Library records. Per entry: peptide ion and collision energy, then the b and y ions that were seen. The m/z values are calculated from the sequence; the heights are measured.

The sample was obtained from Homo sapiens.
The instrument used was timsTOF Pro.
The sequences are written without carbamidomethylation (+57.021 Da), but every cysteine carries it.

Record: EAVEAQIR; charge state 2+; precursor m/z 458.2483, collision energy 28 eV
300.155: 6991 = b3 / 416.262: 6196 = y3 / 487.299: 7543 = y4 / 616.341: 9999 = y5 / 715.410: 7240 = y6 / 786.447: 5151 = y7

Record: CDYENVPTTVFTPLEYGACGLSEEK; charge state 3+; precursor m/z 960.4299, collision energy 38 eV
492.230: 4544 = y4 / 557.248: 9999 = y10^2+ / 682.214: 4544 = b5 / 726.837: 8182 = y13^2+ / 781.282: 7180 = b6 / 822.366: 8182 = y7 /
878.335: 2363 = b7 / 893.403: 7544 = y8 / 900.430: 1272 = y16^2+ / 950.425: 4907 = y9 / 950.953: 5271 = y17^2+ / 1050.004: 6638 = y19^2+ /
1113.488: 4907 = y10 / 1156.559: 9451 = y21^2+ / 1179.499: 6090 = b10 / 1355.615: 7270 = y12 / 1427.615: 7002 = b12 / 1452.667: 3817 = y13

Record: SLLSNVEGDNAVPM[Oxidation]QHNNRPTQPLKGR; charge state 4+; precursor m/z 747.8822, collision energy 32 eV
401.239: 6015 = b4 / 515.282: 4055 = b5 / 709.392: 6215 = y12^2+ / 895.466: 9120 = y15^2+ / 896.531: 2095 = y8 / 945.000: 6147 = y16^2+ /
1095.053: 3852 = y19^2+ / 1188.085: 9999 = y21^2+

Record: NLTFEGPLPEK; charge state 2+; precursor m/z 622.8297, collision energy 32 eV
276.155: 7533 = y2 / 373.208: 6972 = y3 / 640.366: 9999 = y6 / 662.314: 3591 = b6 / 769.409: 5912 = y7 / 916.477: 4929 = y8 /
1017.525: 4858 = y9

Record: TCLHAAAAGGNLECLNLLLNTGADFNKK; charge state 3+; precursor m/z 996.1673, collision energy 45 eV
497.751: 2353 = y9^2+ / 583.266: 662 = b5 / 654.303: 7646 = b6 / 779.405: 4411 = y7 / 796.377: 2646 = b8 / 910.420: 3161 = b10 /
994.495: 6835 = y9 / 997.003: 4338 = b19^2+ / 1107.579: 2868 = y10 / 1238.137: 9999 = y24^2+ / 1333.747: 5219 = y12

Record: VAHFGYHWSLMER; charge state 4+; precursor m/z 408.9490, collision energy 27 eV
304.162: 5800 = y2 / 435.202: 1852 = y3 / 479.732: 9999 = y7^2+ / 499.735: 7221 = b8^2+ / 512.262: 4692 = b5 / 548.286: 5185 = y4 /
561.263: 7099 = y8^2+ / 635.318: 7841 = y5 / 675.325: 6293 = b6 / 812.384: 3579 = b7 / 821.397: 6850 = y6 / 958.456: 4382 = y7

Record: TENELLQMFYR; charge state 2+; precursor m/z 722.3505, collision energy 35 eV
231.098: 9999 = b2 / 338.182: 2763 = y2 / 345.140: 4941 = b3 / 474.183: 3176 = b4 / 587.267: 4882 = b5 / 616.291: 4824 = y4 /
700.351: 3530 = b6 / 744.350: 3940 = y5 / 857.434: 3235 = y6 / 959.450: 3176 = b8 / 970.518: 4470 = y7 / 1213.603: 2176 = y9

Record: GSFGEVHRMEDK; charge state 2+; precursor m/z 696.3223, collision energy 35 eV
478.193: 4462 = b5 / 577.262: 2099 = b6 / 678.324: 9999 = y5 / 714.321: 472 = b7 / 815.383: 5483 = y6 / 914.451: 1522 = y7 /
1130.505: 1522 = b10